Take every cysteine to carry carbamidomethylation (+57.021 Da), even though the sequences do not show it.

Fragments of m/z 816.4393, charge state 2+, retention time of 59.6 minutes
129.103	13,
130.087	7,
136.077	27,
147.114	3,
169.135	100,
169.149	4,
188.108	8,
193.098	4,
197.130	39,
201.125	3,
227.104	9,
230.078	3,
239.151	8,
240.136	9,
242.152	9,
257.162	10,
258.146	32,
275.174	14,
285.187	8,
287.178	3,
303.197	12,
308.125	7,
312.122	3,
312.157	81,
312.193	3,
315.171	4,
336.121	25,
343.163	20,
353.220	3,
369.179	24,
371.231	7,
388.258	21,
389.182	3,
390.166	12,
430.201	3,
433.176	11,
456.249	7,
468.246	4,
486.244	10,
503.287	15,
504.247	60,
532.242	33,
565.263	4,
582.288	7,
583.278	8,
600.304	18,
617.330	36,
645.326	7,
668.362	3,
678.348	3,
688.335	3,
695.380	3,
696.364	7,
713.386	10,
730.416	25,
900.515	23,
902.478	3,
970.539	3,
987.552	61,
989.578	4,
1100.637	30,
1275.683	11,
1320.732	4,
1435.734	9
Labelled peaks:
mz,ion
129.103,y1-H2O
130.087,y1-NH3
136.077,immonium Y
147.114,y1
169.135,a2
197.130,b2
201.125,int. IS
230.078,int. ND
242.152,int. IQ
257.162,y2-H2O
258.146,y2-NH3
275.174,y2
312.157,b3
336.121,int. DGY
343.163,int. LND
369.179,b4
371.231,y3-NH3
388.258,y3
456.249,int. LLND
503.287,y4
504.247,a5
532.242,b5
600.304,y5-NH3
617.330,y5
645.326,b6
713.386,y6-NH3
730.416,y6
900.515,y8
902.478,b9
970.539,y9-NH3
987.552,y9
1100.637,y10
1320.732,y12
1435.734,y13
Peptide call: PVDGYISGLLNDIQK [0.99]
Chemical formula: C73H118N18O24
Theoretical neutral mass: 1630.8566 Da
Mass error: +4.5 ppm
Share of listed intensity explained: 81%
Cleavages seen: 12 of 14
Order taken from the database: P1-V2, G8-L9

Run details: Source organism: Homo sapiens. Fragment ions were generated by HCD.